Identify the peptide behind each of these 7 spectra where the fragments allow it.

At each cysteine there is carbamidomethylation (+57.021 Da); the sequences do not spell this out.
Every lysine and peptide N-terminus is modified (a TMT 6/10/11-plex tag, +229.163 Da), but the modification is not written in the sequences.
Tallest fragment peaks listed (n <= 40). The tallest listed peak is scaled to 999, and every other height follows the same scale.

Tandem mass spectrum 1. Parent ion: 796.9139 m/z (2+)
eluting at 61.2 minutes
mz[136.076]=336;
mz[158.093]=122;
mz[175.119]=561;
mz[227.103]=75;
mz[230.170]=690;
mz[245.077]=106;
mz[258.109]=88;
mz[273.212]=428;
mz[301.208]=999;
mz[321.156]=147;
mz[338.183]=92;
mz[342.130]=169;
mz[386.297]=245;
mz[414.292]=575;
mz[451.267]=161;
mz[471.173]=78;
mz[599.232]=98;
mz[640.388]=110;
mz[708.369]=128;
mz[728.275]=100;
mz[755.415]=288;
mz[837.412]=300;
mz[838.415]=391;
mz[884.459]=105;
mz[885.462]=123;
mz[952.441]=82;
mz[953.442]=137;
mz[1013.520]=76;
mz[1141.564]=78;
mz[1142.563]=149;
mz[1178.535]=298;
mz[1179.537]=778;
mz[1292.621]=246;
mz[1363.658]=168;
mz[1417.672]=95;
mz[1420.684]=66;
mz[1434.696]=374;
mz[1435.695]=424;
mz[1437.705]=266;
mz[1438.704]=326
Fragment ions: 301.208 = b1, 1179.537 = y9 iso1, 230.170 = whole tag, 414.292 = b2, 175.119 = y1, 273.212 = a1, 838.415 = y6 iso1, 136.076 = Imm-Y, 837.412 = y6, 1178.535 = y9, 755.415 = b5, 386.297 = a2, 342.130 = internal PED, 451.267 = y3, 1142.563 = b8 iso1, 321.156 = y2-NH3, 953.442 = y7 iso1, 708.369 = y5, 885.462 = b6 iso1, 158.093 = y1-NH3, 640.388 = b4, 245.077 = internal ED, 884.459 = b6, 728.275 = internal PEDEQE, 599.232 = internal PEDEQ, 338.183 = y2, 258.109 = internal EQ, 952.441 = y7, 1141.564 = b8, 471.173 = internal PEDE, 227.103 = internal PE
Best hit: ALPEDEQELYR with an M+1 precursor
Confidence: 0.99

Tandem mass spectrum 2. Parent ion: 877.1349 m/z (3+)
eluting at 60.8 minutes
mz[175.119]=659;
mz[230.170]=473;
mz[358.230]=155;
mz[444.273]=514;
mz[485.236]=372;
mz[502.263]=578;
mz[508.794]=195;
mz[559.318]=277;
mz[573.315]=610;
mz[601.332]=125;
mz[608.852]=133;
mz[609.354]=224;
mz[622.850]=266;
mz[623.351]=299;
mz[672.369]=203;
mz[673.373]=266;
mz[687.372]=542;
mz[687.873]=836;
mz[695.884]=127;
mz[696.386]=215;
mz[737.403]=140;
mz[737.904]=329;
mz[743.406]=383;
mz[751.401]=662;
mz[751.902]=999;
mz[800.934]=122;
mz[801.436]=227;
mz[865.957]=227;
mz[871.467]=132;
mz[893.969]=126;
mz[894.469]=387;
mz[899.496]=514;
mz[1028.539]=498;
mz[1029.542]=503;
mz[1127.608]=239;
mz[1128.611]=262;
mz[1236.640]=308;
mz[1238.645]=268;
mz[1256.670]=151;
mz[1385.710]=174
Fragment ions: 751.902 = b9^2+ iso1, 687.873 = b8^2+ iso1, 751.401 = b9^2+, 175.119 = y1, 573.315 = b6^2+, 502.263 = y4, 687.372 = b8^2+, 444.273 = b4^2+, 899.496 = y9, 1029.542 = y10 iso1, 1028.539 = y10, 230.170 = whole tag, 894.469 = b12^2+ iso1, 743.406 = y7, 485.236 = y4-NH3, 623.351 = b7^2+ iso1, 1238.645 = y12-NH3, 622.850 = b7^2+, 673.373 = y6 iso1, 1128.611 = y11 iso1, 1127.608 = y11, 801.436 = b10^2+ iso1, 672.369 = y6, 508.794 = b5^2+, 358.230 = b1, 893.969 = b12^2+, 601.332 = y5, 800.934 = b10^2+
Best hit: QGKDEEVEQVEGVAAVPTER with an M+1 precursor
Confidence: 0.99

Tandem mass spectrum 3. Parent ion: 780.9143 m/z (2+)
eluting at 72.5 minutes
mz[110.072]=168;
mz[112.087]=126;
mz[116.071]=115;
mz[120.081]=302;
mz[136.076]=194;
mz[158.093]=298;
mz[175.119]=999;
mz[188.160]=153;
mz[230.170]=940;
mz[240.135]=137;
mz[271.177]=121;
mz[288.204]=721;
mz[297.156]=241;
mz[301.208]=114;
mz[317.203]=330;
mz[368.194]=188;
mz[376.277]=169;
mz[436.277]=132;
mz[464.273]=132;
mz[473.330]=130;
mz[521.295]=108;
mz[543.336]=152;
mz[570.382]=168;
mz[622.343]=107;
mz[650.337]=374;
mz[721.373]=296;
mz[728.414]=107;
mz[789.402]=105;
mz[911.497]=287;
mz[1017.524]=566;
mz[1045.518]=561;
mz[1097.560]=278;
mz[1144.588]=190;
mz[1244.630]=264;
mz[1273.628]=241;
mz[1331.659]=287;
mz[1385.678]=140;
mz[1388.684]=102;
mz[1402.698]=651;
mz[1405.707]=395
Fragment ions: 175.119 = y1, 230.170 = whole tag, 288.204 = y2, 1017.524 = a9, 1045.518 = b9, 650.337 = b4, 317.203 = b1, 120.081 = Imm-F, 158.093 = y1-NH3, 721.373 = b5, 911.497 = y9, 1097.560 = y11, 1244.630 = y12, 1273.628 = b11, 1144.588 = b10, 464.273 = b2, 436.277 = a2, 112.087 = Imm-R-NH3, 271.177 = y2-NH3, 521.295 = b3, 622.343 = a4
Best hit: SFGEAGD[Dehydrated]GLVELR
Confidence: 0.85

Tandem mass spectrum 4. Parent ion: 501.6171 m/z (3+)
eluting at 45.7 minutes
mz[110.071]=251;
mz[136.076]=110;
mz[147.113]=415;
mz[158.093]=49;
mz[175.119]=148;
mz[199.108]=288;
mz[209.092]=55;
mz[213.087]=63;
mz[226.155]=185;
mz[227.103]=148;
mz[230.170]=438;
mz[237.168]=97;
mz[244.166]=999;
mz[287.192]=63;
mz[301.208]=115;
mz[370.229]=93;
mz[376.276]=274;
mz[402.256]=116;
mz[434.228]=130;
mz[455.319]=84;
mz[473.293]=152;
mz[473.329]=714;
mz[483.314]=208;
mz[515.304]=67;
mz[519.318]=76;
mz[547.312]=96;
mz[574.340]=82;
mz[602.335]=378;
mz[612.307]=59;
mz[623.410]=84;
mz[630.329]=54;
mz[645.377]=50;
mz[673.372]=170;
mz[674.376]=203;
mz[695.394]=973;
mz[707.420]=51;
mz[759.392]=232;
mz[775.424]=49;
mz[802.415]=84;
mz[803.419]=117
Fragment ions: 473.329 = y2, 230.170 = whole tag, 602.335 = b4, 376.276 = y1, 674.376 = b5 iso1, 673.372 = b5, 473.293 = b3, 803.419 = b6 iso1, 402.256 = b2, 301.208 = b1, 237.168 = y2^2+, 802.415 = b6, 455.319 = y2-H2O, 574.340 = a4, 645.377 = a5
Best hit: ATAEAEPEPK with an M+2 precursor
Confidence: 0.99

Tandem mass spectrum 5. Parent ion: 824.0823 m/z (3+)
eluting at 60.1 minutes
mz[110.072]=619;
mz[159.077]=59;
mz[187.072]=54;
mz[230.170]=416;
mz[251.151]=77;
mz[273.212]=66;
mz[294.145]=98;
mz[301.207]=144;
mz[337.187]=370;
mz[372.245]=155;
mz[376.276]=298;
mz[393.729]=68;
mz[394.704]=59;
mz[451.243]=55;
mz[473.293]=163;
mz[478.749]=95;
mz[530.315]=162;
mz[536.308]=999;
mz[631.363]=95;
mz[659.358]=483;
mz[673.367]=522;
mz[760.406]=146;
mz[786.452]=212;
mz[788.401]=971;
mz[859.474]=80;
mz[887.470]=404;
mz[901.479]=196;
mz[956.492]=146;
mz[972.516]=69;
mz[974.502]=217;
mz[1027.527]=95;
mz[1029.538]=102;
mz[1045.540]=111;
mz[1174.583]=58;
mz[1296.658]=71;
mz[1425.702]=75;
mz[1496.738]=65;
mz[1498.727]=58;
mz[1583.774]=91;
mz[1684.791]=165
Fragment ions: 536.308 = y2, 788.401 = b6, 110.072 = Imm-H, 673.367 = y3, 659.358 = b5, 230.170 = whole tag, 887.470 = b7, 337.187 = y3^2+, 376.276 = y1, 974.502 = b8, 786.452 = y4, 901.479 = y5, 1684.791 = b16, 473.293 = b3, 530.315 = b4, 372.245 = b2, 760.406 = a6, 956.492 = b8-H2O, 301.207 = b1, 1045.540 = b9, 1029.538 = y7, 631.363 = a5, 1027.527 = b9-H2O, 1583.774 = y13, 859.474 = a7, 251.151 = internal LH, 1425.702 = y11, 1296.658 = y10, 972.516 = y6, 393.729 = y4^2+, 273.212 = a1, 1496.738 = y12, 159.077 = internal TG, 1498.727 = b14, 1174.583 = b10, 451.243 = y5^2+, 187.072 = internal GE
Best hit: AATGEEVSAED[Dehydrated]LGGADLHCK
Confidence: 0.85

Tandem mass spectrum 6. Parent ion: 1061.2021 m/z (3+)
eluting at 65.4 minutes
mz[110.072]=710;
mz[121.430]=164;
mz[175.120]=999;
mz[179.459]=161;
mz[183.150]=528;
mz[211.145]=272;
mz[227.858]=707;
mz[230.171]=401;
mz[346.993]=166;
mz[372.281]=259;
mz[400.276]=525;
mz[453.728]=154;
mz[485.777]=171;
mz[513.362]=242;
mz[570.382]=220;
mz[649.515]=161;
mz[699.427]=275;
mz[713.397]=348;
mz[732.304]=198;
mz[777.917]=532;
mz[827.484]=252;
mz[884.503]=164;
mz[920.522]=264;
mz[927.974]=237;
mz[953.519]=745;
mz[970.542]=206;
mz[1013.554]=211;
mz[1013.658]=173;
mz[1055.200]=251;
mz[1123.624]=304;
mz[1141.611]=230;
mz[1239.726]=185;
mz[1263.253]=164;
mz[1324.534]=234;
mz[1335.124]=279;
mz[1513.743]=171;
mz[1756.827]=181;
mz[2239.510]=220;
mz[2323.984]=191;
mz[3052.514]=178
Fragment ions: 175.120 = y1, 953.519 = y8-NH3, 777.917 = y14^2+, 400.276 = b2, 230.171 = whole tag, 713.397 = y13^2+, 1123.624 = y10-NH3, 1335.124 = y25^2+, 699.427 = b5, 372.281 = a2, 827.484 = b6, 1055.200 = p-H2O^3+, 513.362 = b3, 927.974 = y17^2+, 1141.611 = b9, 570.382 = b4, 1013.554 = b8, 970.542 = y8, 1239.726 = y11, 1756.827 = b15, 485.777 = y8^2+, 884.503 = b7
Best hit: GLIGEQGEQGEQGDEGEVGIP[Oxidation]GRLENLR
Confidence: 0.65

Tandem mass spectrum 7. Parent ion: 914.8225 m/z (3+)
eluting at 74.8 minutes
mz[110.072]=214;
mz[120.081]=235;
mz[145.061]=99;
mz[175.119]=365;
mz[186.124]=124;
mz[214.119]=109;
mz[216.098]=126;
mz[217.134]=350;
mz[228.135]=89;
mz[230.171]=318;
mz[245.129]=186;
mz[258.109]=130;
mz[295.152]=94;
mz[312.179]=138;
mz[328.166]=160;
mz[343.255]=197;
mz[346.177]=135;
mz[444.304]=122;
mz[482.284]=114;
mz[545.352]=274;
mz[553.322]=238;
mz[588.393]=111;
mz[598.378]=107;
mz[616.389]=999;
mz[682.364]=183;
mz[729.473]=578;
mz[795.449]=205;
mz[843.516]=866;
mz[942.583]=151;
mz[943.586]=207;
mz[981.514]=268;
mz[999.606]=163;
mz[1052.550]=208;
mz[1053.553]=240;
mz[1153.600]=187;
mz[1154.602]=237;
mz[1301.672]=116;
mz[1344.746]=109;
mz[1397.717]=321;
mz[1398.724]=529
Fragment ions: 616.389 = b4, 843.516 = b6, 729.473 = b5, 1398.724 = y13 iso1, 175.119 = y1, 217.134 = internal PF-CO, 1397.717 = y13, 230.171 = whole tag, 545.352 = b3, 981.514 = y9, 1053.553 = y10 iso1, 553.322 = y5, 1154.602 = y11 iso1, 120.081 = Imm-F, 110.072 = Imm-H, 1052.550 = y10, 943.586 = b7 iso1, 795.449 = y7, 343.255 = b1, 1153.600 = y11, 245.129 = internal PF, 682.364 = y6, 999.606 = b8, 328.166 = internal PFT-H2O, 942.583 = b7, 312.179 = y2, 346.177 = internal PFT, 258.109 = internal QE, 216.098 = internal SQ, 186.124 = internal NV-CO, 444.304 = b2, 482.284 = y4, 588.393 = a4, 214.119 = internal NV, 598.378 = b4-H2O, 145.061 = internal GS, 295.152 = y2-NH3, 228.135 = internal IN
Best hit: ITTAINVGSQEPFTAGEIEAAVHR with an M+2 precursor
Confidence: 0.99

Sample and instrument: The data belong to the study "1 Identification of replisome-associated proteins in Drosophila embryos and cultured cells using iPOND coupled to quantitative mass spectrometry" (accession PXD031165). This sample is of Drosophila melanogaster origin. Sample conditions: extract: iPOND streptavidin pull-down of EdU-labelled nascent chromatin; multiplexed conditions: EdU pulse and thymidine chase replicates. Digestion was done with trypsin. The fragments were produced by HCD.